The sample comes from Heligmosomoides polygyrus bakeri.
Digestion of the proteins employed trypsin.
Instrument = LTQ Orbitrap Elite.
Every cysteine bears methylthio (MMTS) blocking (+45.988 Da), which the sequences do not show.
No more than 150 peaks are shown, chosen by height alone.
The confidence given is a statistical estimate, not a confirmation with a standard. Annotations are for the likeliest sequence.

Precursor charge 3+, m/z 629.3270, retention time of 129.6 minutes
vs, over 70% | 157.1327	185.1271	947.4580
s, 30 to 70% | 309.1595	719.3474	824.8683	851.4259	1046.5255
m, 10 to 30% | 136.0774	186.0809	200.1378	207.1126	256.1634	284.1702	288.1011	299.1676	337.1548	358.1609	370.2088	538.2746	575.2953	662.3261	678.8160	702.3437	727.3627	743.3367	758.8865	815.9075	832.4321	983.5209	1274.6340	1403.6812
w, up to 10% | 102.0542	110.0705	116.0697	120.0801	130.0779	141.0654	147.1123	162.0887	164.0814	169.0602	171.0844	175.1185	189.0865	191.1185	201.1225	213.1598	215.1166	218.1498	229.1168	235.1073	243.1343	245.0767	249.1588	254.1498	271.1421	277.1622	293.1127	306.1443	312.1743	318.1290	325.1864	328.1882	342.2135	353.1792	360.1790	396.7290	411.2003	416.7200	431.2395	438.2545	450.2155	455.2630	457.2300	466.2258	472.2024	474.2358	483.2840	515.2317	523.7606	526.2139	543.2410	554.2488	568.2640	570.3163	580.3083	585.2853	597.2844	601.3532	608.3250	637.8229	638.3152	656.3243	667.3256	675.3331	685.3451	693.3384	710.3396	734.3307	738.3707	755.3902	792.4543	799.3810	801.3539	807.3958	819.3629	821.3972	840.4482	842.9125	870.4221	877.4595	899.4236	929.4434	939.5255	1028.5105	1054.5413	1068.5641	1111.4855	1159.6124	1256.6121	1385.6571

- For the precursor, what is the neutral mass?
  1884.959 Da, calculated as (m/z − 1.00728) × 3.

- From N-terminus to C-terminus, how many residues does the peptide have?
  The peptide is 18 residues long.

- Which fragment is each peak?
  y1 = 147.1123; y2 = 284.1702; y3 = 431.2395; y5 = 575.2953; y6 = 662.3261; y7 = 719.3474; y7^2 = 360.1790; y8 = 832.4321; y8^2 = 416.7200; y9 = 947.4580; y9^2 = 474.2358; y10 = 1046.5255; y11 = 1159.6124; y11^2 = 580.3083; y12 = 1274.6340; y12^2 = 637.8229; y13 = 1403.6812; y13^2 = 702.3437; y14^2 = 758.8865; y15^2 = 815.9075; y16^2 = 851.4259; b2 = 185.1271; b3 = 256.1634; b4 = 370.2088; b7 = 727.3627; b8 = 840.4482; b10 = 1054.5413; y9-H2O = 929.4434; y10-H2O = 1028.5105; y13-H2O^2 = 693.3384; y15-NH3^2 = 807.3958; y16-NH3^2 = 842.9125; b4-NH3 = 353.1792; b7-NH3 = 710.3396; a2 = 157.1327; a4 = 342.2135; internal-DL-CO = 201.1225; internal-SF-CO = 207.1126; internal-LV = 213.1598; internal-DL = 229.1168; internal-SF = 235.1073; internal-IE = 243.1343; internal-ED = 245.0767; internal-DLV = 328.1882; internal-IED = 358.1609; internal-EDLV = 457.2300; internal-NIED = 472.2024; Imm-E = 102.0542; Imm-H = 110.0705; Imm-F = 120.0801

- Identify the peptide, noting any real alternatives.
  ALANIEDLVDLGSGSFHK - confident, 99%

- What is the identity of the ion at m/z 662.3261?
  The peak at m/z 662.3261 is y6: the last 6 residues (SGSFHK), charge 1+.

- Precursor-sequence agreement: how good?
  m/z (calc) = 629.3267; error = +0.5 ppm.

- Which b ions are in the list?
  b2, b3, b4, b7, b8 and b10.

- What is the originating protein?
  Ubiquitin carboxyl-terminal hydrolase (HPBE_LOCUS12333, A0A3P8CUZ9), residues 102 to 119.